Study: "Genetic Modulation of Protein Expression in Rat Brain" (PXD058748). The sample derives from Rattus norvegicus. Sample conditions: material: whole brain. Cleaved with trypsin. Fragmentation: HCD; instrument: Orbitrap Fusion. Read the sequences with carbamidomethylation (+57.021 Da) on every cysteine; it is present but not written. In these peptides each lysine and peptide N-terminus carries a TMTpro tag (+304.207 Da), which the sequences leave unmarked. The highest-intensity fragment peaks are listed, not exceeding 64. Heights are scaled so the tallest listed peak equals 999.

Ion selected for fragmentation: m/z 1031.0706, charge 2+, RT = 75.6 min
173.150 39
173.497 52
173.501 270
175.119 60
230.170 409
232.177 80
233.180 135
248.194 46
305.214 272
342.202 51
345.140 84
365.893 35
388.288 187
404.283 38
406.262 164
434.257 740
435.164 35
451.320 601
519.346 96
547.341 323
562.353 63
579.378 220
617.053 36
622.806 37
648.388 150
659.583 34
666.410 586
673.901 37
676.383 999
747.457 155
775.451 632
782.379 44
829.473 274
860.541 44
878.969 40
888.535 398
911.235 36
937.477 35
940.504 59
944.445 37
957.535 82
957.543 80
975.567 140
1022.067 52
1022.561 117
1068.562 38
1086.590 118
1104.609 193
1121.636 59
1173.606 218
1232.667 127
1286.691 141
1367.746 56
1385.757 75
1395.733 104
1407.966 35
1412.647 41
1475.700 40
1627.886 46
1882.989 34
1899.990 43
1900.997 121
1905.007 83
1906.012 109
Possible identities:
* ELEVLSEQYSQK (0.99)
Mods: only the fixed ones
Theoretical neutral mass: 2060.1287 Da
Precursor error: -1.0 ppm
Bonds covered: 11 of 11
Organism: Rattus norvegicus
Explained peaks: {"305.214": "intact tag", "342.202": "int LEV", "345.140": "int SEQ", "406.262": "a1", "434.257": "b1", "451.320": "y1", "519.346": "a2", "547.341": "b2", "562.353": "y2-NH3", "579.378": "y2", "648.388": "a3", "666.410": "y3", "676.383": "b3", "747.457": "a4", "775.451": "b4", "829.473": "y4", "860.541": "a5", "888.535": "b5", "940.504": "y5-NH3", "957.535": "y5", "975.567": "b6", "1022.067": "precursor-H2O(2+)", "1022.561": "precursor-NH3(2+)", "1068.562": "y6-H2O", "1104.609": "b7", "1173.606": "y7", "1232.667": "b8", "1286.691": "y8", "1367.746": "y9-H2O", "1385.757": "y9", "1395.733": "b9", "1627.886": "y11"}